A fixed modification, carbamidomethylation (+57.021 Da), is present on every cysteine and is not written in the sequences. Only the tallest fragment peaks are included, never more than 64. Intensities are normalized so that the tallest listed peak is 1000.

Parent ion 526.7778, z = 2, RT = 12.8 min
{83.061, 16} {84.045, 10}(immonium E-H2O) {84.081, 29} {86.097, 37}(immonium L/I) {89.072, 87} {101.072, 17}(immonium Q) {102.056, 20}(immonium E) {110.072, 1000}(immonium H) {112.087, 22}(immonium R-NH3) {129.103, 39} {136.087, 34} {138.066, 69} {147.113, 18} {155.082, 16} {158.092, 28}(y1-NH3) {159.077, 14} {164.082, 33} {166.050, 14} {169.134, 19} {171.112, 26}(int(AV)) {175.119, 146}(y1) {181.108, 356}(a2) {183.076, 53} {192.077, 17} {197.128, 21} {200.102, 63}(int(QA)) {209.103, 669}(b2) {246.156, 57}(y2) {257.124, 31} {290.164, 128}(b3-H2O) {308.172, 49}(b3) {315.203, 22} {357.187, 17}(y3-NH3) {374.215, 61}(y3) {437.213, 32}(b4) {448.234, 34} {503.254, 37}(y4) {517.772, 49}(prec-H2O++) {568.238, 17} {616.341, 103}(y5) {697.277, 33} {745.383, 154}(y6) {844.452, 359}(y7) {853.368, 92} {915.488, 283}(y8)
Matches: {"HAVELEQAR": "99%"}
Modified residues: none
Elemental formula: C44H73N15O15
Calculated monoisotopic mass: 1051.5411 Da
Mass error: -0.0 ppm
Matched intensity: 84%
Bond coverage: 8 of 8
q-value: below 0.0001
Protein match: 7-cyano-7-deazaguanine synthase (queC, Q1CYI2)
Position in protein: 40-48
Taxon: Myxococcus xanthus
Observed mass: 1051.541 Da
Order not fixed by the main ion series: none

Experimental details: The sample material stems from Myxococcus xanthus DK 1622. Sample conditions: strain: DK1622 derivative. Peptides were generated by digestion with trypsin. The instrument in this experiment was Q Exactive.